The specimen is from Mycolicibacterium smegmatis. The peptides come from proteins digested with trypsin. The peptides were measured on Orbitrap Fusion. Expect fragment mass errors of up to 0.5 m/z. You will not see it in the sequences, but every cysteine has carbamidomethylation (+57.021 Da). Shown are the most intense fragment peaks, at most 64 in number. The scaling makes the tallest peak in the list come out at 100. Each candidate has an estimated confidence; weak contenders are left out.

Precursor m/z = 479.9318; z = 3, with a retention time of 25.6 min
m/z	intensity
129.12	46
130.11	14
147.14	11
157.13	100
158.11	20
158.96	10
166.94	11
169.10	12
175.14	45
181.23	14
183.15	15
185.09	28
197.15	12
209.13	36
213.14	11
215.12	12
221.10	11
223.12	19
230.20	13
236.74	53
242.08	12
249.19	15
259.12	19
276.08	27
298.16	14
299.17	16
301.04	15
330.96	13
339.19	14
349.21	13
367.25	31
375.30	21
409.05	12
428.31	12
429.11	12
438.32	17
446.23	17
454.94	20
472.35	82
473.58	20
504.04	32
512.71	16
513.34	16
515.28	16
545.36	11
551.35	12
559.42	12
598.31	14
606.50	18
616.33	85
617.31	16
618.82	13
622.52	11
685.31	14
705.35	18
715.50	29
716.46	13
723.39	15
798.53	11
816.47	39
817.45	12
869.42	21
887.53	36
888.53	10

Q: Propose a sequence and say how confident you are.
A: ALTQHATVGSPVTR [high]

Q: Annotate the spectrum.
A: y1 (175.14), y3 (375.30), y4 (472.35), y4^2 (236.74), y5 (559.42), y6 (616.33), y7 (715.50), y8 (816.47), y9 (887.53), y10^2 (512.71), b2 (185.09), b5 (551.35), b7 (723.39), y2-NH3 (259.12), y6-H2O (598.31), b7-H2O (705.35), a2 or y1-H2O (157.13), y2 or b5^2 (276.08), y6 M+1 (617.31), y7 M+1 (716.46), y8 M+1 (817.45), y9 M+1 (888.53)

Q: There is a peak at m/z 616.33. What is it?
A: The peak at m/z 616.33 is the ion y6, which here means the last 6 residues (GSPVTR), charge 1+.

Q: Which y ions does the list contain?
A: y1, y3, y4, y5, y6, y7, y8, y9 and y10.

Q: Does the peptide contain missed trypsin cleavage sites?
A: Missed sites: 0.

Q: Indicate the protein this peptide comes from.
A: 1,4-alpha-glucan branching enzyme (MSMEG_2349, A0QUV4), residues 419 to 432.